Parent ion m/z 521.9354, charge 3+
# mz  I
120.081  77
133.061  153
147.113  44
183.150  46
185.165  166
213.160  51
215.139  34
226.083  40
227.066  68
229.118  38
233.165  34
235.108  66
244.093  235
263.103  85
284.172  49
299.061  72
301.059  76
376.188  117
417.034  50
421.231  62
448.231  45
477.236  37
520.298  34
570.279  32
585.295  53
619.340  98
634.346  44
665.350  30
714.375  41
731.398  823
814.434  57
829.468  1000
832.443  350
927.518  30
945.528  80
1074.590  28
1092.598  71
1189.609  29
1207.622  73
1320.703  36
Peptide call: DQLDFLTPNVHHK - very strong, 99%
Modified residues: none; Monoisotopic mass: 1562.7841 Da; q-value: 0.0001; Protein match: Multifunctional protein ADE2 (LOC113494584, A0A7E5VKG6); Measured neutral mass: 1562.784 Da
Fragment matches: 120.081 (immonium F), 147.113 (y1+), 215.139 (internal LT), 226.083 (b2-H2O+), 227.066 (b2-NH3+), 229.118 (internal LD), 235.108 (internal DF-CO), 244.093 (b2+), 263.103 (internal DF), 284.172 (y2+), 376.188 (internal LDF), 421.231 (y3+), 448.231 (internal PNVH), 477.236 (internal DFLT), 520.298 (y4+), 634.346 (y5+), 714.375 (y6-NH3+), 731.398 (y6+), 814.434 (y7-H2O+), 832.443 (y7+), 927.518 (y8-H2O+), 945.528 (y8+), 1074.590 (y9-H2O+), 1092.598 (y9+), 1189.609 (y10-H2O+), 1207.622 (y10+), 1320.703 (y11+)

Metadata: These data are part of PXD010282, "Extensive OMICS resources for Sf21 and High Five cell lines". The study's record names Spodoptera frugiperda and Trichoplusia ni. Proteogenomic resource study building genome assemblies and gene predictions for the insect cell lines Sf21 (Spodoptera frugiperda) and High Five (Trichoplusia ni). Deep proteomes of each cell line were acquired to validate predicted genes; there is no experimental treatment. Recorded for this sample: strain: High Five; material: cells; extract: tryptic peptides, high pH reversed-phase prefractionated; method: MaxQuant Andromeda peak list, HCD FTMS. Proteins were cut into peptides with trypsin. Processing: isotope clusters collapsed and converted to charge 1; other peaks left as measured.